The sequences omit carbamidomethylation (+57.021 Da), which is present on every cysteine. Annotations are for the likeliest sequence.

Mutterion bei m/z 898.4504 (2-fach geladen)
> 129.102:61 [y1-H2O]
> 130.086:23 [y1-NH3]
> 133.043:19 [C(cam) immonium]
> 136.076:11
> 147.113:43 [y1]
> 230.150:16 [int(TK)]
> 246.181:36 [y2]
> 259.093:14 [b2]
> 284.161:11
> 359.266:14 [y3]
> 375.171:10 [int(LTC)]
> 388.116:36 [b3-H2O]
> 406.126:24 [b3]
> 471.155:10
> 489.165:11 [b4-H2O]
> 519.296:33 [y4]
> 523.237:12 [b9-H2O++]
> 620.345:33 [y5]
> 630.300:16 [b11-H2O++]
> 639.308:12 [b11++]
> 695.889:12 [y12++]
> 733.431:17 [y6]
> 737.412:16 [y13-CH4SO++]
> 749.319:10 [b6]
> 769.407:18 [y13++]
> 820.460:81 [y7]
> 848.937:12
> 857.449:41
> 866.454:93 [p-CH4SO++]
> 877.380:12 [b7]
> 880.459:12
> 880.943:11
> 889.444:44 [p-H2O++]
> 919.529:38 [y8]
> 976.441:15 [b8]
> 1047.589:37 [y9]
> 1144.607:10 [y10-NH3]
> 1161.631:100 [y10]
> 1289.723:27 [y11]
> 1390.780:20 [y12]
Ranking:
1. EEM(ox)TKNQVSLTCLVK	0.99
Mods: oxidation on M3 | Calculated mass: 1794.8856 Da | Precursor error: +0.4 ppm | Explained intensity: 90% | Bond coverage: 13 of 14 | Observed mass: 1794.886 Da | Stretches of unproven order: none

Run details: The material is from Homo sapiens. Conditions of this sample: material: integrin adhesion complexes from keratinocytes; time: 72 h culture; extract: DTBP-crosslinked integrin adhesion complex isolation, in-gel trypsin digestion. The proteins had been digested by trypsin. Tandem mass spectra were obtained on Q Exactive HF.